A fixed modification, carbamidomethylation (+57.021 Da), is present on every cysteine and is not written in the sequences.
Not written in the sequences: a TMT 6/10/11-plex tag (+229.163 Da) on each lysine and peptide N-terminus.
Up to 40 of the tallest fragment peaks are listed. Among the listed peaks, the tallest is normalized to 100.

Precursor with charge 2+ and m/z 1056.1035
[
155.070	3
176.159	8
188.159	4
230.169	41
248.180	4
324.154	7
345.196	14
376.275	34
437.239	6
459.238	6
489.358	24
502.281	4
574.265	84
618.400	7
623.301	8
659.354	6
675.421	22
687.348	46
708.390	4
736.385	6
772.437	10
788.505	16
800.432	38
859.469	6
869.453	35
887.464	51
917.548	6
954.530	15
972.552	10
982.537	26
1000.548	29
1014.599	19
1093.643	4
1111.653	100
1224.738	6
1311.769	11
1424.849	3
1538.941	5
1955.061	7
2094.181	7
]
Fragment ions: 1111.65: y8+; 574.27: b3+; 887.46: b6+; 687.35: b4+; 230.17: cleaved tag; 800.43: b5+; 869.45: b6-H2O+; 376.28: y1+; 1000.55: b7+; 982.54: b7-H2O+; 489.36: y2+; 675.42: y4+; 1014.60: y7+; 788.51: y5+; 345.20: b1+; 1311.77: y10+; 972.55: a7+; 772.44: a5+; 623.30: int(PPEIGE); 618.40: y3+; 324.15: int(PPE); 459.24: b2+; 659.35: a4+; 859.47: a6+; 437.24: int(LPPE); 917.55: y6+; 1224.74: y9+; 1093.64: y8-H2O+; 1424.85: y11+
Ranking: {"DNDLISLPPEIGELK": 0.99}
Elemental formula: C89[13C]8H161N19[15N]2O30; Mass error: -0.1 ppm; Bond coverage: 14 of 14; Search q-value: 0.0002; From protein: Disease resistance R13L4/SHOC-2-like LRR domain-containing protein (NEMVEDRAFT_v1g173264, A7SQP8); Protein positions: 166-180; Protein's organism: Nematostella vectensis; Stretches of unproven order: none

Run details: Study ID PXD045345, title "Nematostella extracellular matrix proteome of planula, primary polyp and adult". Sample organism: Nematostella vectensis. The sample: material: decellularized mesoglea (extracellular matrix). Proteolysis was carried out with trypsin. Which instrument? Q Exactive.